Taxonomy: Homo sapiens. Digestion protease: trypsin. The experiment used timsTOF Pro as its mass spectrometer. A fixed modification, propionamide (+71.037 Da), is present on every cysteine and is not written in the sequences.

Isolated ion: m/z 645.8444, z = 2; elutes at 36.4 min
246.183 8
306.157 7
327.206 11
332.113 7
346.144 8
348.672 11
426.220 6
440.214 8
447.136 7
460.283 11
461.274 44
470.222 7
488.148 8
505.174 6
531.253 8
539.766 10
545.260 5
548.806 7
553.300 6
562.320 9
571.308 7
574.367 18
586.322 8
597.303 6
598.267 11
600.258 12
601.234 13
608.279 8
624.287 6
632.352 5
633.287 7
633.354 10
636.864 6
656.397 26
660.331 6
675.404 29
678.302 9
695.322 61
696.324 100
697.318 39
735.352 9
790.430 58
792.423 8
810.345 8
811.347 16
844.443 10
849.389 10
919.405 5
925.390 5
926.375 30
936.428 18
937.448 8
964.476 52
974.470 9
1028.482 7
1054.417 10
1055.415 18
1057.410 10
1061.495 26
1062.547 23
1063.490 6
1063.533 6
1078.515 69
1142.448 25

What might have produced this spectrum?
{"VLNCDTISQVK": "99%"}

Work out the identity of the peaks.
y2 at 246.183, y4 at 461.274, y5 at 574.367, y6 at 675.404, y7 at 790.430, y8 at 964.476, y9 at 1078.515, y9++ at 539.766, b3 at 327.206, y9-NH3 at 1061.495, y9-NH3++ at 531.253, b5-H2O at 598.267, b9-NH3 at 1028.482, int(NCDT) at 505.174

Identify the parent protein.
Plexin-B2 (PLXNB2, O15031), residues 1481 to 1491.

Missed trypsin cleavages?
No.

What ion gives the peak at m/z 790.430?
Assignment for m/z 790.430: y7, i.e. the last 7 residues (DTISQVK), charge 1+.

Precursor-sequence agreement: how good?
The mass error is +7.2 ppm, as the calculated m/z is 645.8397.